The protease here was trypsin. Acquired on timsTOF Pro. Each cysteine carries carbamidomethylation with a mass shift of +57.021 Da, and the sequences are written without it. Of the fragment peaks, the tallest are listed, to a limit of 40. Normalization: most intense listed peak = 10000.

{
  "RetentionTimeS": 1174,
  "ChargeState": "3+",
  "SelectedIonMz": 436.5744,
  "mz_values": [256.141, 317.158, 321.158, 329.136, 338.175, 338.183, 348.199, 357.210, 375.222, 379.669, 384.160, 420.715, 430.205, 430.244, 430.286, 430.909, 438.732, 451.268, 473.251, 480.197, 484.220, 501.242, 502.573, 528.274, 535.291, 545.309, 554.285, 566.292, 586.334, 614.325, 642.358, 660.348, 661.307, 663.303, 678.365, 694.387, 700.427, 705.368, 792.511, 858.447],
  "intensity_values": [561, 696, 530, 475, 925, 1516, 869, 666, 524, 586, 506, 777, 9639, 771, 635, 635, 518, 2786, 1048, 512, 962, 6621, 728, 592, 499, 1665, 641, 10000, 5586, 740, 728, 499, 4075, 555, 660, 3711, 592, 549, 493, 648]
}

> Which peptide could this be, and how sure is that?
RSADALKDIYR
How sure: 99%

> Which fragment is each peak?
y2 +YR: 338.183
y3 +I: 451.268
y4 +D: 566.292
y5 +K: 694.387
b4: 430.205
b5 +A: 501.242
b6 +L: 614.325
y2-NH3: 321.158
b5-NH3: 484.220
b8-NH3²⁺: 420.715
a6: 586.334

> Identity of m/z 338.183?
The peak at m/z 338.183 belongs to y2, i.e. the last 2 residues (YR), charge 1+.

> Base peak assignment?
The m/z 566.292 peak is y4, meaning the last 4 residues (DIYR), charge 1+.

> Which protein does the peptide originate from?
Acetyl-coenzyme A carboxylase carboxyl transferase subunit alpha (accA, Q57AM5), residues 43 to 53.